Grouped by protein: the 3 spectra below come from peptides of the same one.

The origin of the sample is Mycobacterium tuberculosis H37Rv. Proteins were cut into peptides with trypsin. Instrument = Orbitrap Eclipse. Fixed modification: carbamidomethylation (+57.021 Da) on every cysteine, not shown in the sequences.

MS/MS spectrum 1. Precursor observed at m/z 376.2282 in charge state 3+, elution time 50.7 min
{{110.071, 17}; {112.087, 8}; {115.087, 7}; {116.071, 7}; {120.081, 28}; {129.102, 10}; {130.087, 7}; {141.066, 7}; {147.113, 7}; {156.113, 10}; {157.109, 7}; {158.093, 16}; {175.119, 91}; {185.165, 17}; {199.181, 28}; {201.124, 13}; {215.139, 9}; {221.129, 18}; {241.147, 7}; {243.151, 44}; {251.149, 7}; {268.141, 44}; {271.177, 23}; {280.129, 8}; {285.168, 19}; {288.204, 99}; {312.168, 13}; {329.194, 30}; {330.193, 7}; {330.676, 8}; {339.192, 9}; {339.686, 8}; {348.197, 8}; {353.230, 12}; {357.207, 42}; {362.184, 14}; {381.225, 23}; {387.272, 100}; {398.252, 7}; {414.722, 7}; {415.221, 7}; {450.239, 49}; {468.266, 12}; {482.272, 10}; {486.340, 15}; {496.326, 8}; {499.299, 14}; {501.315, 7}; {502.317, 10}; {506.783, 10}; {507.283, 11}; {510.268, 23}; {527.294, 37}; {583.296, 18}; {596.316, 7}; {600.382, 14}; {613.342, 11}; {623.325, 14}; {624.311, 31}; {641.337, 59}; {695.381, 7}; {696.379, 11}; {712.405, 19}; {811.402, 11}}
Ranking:
1) QRLENVVIR [99%]
Fragment ions:
112.09,immonium R-17
157.11,y1-18
158.09,y1-17
175.12,y1
268.14,b2-17
271.18,y2-17
285.17,b2
288.20,y2
312.17,b5-18^2
381.23,b3-17
387.27,y3
398.25,b3
468.27,b8-17^2
486.34,y4
499.30,a4
510.27,b4-17
527.29,b4
600.38,y5
613.34,a5
623.33,b5-18
624.31,b5-17
641.34,b5
712.41,y6-17

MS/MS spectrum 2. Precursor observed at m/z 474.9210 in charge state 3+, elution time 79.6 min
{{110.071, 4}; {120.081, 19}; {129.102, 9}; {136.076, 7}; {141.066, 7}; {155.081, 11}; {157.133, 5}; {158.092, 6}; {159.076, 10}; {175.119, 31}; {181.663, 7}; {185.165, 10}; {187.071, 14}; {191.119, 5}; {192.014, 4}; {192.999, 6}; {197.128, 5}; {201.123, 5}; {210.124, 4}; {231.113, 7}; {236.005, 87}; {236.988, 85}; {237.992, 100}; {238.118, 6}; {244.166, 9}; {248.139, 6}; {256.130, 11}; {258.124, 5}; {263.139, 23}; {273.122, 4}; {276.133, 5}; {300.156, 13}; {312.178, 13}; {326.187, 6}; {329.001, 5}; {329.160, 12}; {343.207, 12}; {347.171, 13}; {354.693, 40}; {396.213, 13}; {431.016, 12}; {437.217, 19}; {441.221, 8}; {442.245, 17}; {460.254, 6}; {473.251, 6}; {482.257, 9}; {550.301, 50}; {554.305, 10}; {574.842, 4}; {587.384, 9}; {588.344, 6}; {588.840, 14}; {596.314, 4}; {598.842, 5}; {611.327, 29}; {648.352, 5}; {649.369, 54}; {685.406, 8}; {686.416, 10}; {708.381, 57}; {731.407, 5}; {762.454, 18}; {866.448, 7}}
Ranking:
1) QFAIPGTPGLEHR [99%]
Fragment ions:
110.07,immonium H
120.08,immonium F
158.09,y1-17
175.12,y1
238.12,int(PGT-18)
248.14,a2
256.13,int(PGT)
258.12,b2-18
276.13,b2
312.18,y2
329.16,b3-18
347.17,b3
354.69,y6^2
396.21,y7-18^2
441.22,y3
442.25,b4-18
460.25,b4
473.25,y9-18^2
482.26,y9^2
554.31,y4
596.31,b6-18
611.33,y5
708.38,y6
866.45,y8
Probable co-eluting peptide: GEIVLFDR (2+, m/z 474.76): b2 187.07, b3 300.16, y3 437.22, y4 550.30, y5 649.37, y6 762.45

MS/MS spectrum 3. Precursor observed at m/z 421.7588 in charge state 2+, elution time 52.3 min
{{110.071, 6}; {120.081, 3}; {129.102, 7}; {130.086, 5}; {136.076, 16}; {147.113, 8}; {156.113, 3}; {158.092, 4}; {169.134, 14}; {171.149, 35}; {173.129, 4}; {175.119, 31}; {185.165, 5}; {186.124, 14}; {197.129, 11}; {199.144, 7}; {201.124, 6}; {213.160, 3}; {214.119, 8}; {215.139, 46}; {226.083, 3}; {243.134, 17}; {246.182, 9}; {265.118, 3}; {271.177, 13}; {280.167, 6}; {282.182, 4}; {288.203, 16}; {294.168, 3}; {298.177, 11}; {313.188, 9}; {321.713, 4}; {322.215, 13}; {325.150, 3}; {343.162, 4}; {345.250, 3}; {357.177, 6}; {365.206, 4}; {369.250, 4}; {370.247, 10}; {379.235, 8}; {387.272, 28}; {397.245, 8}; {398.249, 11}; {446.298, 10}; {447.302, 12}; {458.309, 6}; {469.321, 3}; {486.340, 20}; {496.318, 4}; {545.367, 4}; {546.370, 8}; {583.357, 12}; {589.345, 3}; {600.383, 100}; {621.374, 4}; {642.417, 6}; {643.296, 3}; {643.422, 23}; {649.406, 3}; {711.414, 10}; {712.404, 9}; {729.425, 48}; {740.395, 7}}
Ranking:
1) LENVVIR [99%]
Fragment ions:
158.09,y1-17
175.12,y1
185.17,int(VI-28)
186.12,int(NV-28)
213.16,int(VI)
214.12,int(NV)
215.14,a2
243.13,b2
271.18,y2-17
288.20,y2
313.19,int(NVV)
325.15,int(ENV-18)
343.16,int(ENV)
357.18,b3
370.25,y3-17
387.27,y3
486.34,y4
583.36,y5-17
600.38,y5
711.41,y6-18
712.40,y6-17
729.43,y6
Probable co-eluting peptide: VVPVTVVK (2+, m/z 420.78): y1 147.11, b2 199.14, y2 246.18, y3 345.25, y4 446.30, y5 545.37, y6 642.42

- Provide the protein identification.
  2-oxoglutarate oxidoreductase subunit KorA (korA, O53182).

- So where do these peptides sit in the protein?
  QRLENVVIR (24-32), LENVVIR (26-32), QFAIPGTPGLEHR (466-478).

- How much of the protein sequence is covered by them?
  A total of 22 of 653 residues (3%).